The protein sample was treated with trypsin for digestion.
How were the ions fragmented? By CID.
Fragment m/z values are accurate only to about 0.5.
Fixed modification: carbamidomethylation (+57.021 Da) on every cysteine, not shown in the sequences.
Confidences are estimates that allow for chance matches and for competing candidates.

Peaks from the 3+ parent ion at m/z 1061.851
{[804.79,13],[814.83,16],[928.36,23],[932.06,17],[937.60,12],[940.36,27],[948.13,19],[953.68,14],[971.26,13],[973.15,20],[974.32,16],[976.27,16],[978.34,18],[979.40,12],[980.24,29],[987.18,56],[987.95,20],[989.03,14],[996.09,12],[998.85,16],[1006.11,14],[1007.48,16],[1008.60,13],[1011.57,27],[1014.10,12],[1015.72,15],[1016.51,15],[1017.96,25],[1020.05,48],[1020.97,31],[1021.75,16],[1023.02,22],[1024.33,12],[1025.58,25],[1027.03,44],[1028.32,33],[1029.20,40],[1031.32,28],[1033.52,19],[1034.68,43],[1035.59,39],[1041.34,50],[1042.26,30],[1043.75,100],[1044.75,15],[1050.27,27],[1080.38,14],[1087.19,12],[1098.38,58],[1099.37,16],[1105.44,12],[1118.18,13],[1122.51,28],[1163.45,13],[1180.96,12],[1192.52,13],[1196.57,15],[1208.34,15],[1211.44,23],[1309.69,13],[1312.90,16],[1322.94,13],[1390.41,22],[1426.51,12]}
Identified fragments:
940.36 → y7
1041.34 → y8
1098.38 → y9
1211.44 → y10
937.60 → b19^2+
987.18 → b20^2+
1043.75 → b21^2+
1122.51 → b23^2+
1390.41 → b27^2+
1034.68 → b21-18^2+
1042.26 → y8 iso1
1099.37 → y9 iso1
Interpretation: LSSATGGTVQTSVNNVIDEVLGTCEVFEEK
Assignment confidence: 0.60
Could also be: none close
Precursor neutral mass: 3182.531 Da